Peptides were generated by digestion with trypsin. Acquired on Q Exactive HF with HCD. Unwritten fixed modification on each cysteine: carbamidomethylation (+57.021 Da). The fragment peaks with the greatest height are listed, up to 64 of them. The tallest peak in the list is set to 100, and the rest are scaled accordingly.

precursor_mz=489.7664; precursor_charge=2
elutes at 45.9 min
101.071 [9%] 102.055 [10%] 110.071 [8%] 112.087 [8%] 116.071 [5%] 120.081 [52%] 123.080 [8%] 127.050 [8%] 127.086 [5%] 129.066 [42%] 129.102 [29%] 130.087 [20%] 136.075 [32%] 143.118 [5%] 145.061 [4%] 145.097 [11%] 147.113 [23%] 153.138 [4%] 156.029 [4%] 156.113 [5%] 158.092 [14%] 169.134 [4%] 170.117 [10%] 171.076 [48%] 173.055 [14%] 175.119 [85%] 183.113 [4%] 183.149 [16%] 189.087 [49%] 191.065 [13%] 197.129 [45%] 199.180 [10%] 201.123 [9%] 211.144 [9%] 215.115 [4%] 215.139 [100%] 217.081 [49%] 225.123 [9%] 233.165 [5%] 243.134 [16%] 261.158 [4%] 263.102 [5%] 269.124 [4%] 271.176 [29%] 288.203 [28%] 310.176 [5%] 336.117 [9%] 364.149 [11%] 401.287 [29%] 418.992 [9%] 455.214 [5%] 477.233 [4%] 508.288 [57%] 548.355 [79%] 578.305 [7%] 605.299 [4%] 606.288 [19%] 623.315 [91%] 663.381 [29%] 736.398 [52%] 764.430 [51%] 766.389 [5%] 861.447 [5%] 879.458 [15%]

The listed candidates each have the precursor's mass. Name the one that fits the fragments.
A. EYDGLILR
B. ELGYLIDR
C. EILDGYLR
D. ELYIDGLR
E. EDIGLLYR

Option C.

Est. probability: 99%
Matched peaks: {"175.119": "y_1", "288.203": "y_2", "508.288": "y_4", "623.315": "y_5", "736.398": "y_6", "243.134": "b_2", "158.092": "y_1-NH3", "271.176": "y_2-NH3", "605.299": "y_5-H2O", "606.288": "y_5-NH3", "225.123": "b_2-H2O", "102.055": "a_1", "215.139": "a_2", "145.061": "int DG-CO", "173.055": "int DG", "336.117": "int DGY", "112.087": "immonium R-NH3", "136.075": "immonium Y"}
Likely interfering peptide: TDTDFIIR (2+), giving b_2 217.081, y_3 401.287, y_4 548.355, y_5 663.381, y_6 764.430, y_7 879.458